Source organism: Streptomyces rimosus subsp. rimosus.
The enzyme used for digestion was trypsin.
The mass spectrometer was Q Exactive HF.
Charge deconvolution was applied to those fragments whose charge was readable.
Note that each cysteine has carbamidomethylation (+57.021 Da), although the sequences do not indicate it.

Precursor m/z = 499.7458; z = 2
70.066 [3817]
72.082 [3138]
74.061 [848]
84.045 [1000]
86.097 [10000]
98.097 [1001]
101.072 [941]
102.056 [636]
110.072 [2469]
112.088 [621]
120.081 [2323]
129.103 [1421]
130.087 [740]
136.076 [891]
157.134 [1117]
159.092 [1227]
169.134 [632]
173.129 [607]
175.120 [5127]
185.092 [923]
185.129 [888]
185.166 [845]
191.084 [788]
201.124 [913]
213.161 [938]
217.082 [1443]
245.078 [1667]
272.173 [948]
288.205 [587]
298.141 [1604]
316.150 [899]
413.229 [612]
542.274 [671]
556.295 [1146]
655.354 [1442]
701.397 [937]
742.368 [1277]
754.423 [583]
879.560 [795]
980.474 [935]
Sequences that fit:
#1 QQWAFYR (95%)
Mods: none
Precursor mass error: +0.0 ppm
Bond coverage: 3 of 6
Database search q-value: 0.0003
Source protein: N-carbamoyl-D-amino acid hydrolase (SRIMR7_07420, A0ABY3YWE5)
Protein positions: 265-271
Precursor neutral mass: 997.477 Da
Residues the ladder does not order: A4-Y6
Fragment ions: imm Q-NH3 = 84.05 | a1 = 101.07 | imm R-NH3 = 112.09 | imm F = 120.08 | imm Y = 136.08 | imm W = 159.09 | y1 = 175.12 | y4 = 556.30 | y5 = 742.37